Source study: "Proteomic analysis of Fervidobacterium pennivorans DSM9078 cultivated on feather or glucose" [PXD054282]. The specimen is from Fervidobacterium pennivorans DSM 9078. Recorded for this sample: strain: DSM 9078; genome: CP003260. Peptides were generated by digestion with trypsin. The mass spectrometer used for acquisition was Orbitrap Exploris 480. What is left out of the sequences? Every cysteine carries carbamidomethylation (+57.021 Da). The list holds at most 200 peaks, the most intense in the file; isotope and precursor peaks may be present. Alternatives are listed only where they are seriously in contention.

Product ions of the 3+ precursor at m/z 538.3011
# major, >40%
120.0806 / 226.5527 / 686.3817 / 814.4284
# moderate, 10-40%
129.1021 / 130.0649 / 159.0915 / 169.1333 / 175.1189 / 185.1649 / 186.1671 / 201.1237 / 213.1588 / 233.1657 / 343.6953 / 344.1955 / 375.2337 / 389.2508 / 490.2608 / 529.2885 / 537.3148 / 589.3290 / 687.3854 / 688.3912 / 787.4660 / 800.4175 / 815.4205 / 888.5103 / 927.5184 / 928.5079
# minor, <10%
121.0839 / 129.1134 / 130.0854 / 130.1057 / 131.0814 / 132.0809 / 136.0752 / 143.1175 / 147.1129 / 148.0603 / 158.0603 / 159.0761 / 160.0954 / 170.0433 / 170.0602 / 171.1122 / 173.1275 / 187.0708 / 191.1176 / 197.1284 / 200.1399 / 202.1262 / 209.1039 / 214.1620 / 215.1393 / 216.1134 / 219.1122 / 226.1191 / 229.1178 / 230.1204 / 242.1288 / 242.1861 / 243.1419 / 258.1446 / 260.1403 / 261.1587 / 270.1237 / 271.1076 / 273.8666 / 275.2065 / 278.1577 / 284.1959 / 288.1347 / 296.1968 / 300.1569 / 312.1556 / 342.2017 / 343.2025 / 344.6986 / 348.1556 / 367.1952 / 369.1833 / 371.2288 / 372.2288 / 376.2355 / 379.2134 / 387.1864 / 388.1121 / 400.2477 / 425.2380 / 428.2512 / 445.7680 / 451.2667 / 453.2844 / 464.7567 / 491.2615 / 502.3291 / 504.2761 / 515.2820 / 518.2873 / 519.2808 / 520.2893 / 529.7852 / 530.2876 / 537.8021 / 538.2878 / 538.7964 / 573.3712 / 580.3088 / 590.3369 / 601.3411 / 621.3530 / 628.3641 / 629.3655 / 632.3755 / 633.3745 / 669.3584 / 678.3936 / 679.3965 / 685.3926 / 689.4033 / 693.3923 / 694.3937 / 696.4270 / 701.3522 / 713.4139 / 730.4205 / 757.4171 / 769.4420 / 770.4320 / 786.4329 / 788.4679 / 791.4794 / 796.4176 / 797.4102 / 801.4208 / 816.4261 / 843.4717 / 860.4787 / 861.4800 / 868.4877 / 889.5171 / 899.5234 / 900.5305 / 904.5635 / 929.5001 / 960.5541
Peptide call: KGEISLGEIPVDLSR
Match confidence: 99%
Also possible: none
PTMs: none
Bonds covered: 10 of 14
Protein's organism: Fervidobacterium pennivorans
Order not fixed by the main ion series: K1-I4, L13-S14
What each peak is: 686.38 [y6]; 814.43 [b8]; 343.70 [y6²⁺]; 687.39 [y6 iso1]; 490.26 [y4]; 589.33 [y5]; 688.39 [y6 iso2]; 375.23 [y3]; 927.52 [b9]; 175.12 [y1]; 344.20 [y6²⁺ iso1]; 928.51 [y8]; 685.39 [b7]; 786.43 [a8]; 312.16 [int(PVD)]; 628.36 [b6]; 796.42 [b8-H2O]; 590.34 [y5 iso1]; 387.19 [int(GEIS)]; 258.14 [b5²⁺]; 491.26 [y4 iso1]; 515.28 [b5]; 899.52 [a9]; 300.16 [int(GEI)]; 428.25 [b4]; 376.24 [y3 iso1]; 129.11 [immonium R]; 797.41 [b8-NH3]; 344.70 [y6²⁺ iso2]; 669.36 [y6-NH3]; 371.23 [int(ISLG)]; 425.24 [int(IPVD)]; 629.37 [b6 iso1]; 900.53 [a9 iso1]; 504.28 [b10-NH3²⁺]; 464.76 [y8²⁺]